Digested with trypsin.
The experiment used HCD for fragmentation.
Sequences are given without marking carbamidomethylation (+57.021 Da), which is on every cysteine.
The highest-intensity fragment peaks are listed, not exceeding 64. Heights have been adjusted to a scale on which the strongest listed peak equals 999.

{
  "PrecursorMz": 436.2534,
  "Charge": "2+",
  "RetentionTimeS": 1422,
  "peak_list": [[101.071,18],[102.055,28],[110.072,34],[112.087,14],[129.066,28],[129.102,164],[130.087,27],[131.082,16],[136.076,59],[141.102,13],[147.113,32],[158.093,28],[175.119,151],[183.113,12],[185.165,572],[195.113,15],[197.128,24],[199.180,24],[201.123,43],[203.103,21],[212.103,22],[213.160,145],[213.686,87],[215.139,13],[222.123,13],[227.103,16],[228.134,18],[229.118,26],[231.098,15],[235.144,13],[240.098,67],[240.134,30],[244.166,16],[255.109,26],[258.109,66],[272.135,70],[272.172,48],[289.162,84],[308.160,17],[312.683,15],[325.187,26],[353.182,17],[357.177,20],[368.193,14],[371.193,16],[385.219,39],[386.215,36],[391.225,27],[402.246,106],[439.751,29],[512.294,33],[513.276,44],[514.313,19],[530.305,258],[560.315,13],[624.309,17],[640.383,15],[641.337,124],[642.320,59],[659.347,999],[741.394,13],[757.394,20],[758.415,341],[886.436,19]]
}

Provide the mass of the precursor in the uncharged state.
Multiplying (m/z − 1.00728) by 2 gives a neutral mass of 870.492 Da.

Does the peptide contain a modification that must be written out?
None to report.

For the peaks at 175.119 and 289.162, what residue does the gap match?
The interval measures 114.043 and matches asparagine (N), residue mass 114.043.

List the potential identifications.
{"IVEQINR": "99%"}

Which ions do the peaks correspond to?
101.071 → Q immonium
102.055 → E immonium
112.087 → R-NH3 immonium
158.093 → y1-NH3
175.119 → y1
185.165 → a2
201.123 → VE-CO internal
213.160 → b2
228.134 → IN internal
229.118 → VE internal
240.098 → EQ-H2O internal
258.109 → EQ internal
272.135 → y2-NH3
289.162 → y2
353.182 → EQI-H2O internal
357.177 → VEQ internal
371.193 → EQI internal
385.219 → y3-NH3
402.246 → y3
512.294 → y4-H2O
513.276 → y4-NH3
530.305 → y4
641.337 → y5-H2O
642.320 → y5-NH3
659.347 → y5
741.394 → y6-NH3
758.415 → y6
Looks chimeric with: LLKEQEIEDQKNPR [z=4] - y2 272.172, y3 386.215, y4 514.313, y6 757.394, y7 886.436